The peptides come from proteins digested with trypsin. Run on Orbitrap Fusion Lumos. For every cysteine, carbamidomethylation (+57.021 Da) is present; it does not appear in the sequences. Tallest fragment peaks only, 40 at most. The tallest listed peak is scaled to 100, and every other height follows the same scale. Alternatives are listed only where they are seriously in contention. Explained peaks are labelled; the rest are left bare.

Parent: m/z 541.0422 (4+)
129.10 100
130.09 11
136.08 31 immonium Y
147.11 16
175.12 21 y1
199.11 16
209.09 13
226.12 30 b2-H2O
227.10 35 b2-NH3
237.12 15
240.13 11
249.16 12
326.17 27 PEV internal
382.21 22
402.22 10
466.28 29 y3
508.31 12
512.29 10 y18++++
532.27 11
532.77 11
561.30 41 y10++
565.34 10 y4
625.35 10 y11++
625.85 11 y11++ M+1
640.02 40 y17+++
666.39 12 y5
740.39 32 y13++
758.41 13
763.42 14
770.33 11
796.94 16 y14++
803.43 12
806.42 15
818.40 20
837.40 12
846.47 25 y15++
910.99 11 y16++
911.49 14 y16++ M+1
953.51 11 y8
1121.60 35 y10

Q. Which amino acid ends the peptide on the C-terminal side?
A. R, that is, arginine.

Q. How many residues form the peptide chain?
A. 19 amino acid residues.

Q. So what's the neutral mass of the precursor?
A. First m/z − 1.00728, then × 4: 2160.140 Da.

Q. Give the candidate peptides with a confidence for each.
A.
1) DKPEVITEKPAGTETVYKR (prob. 0.99)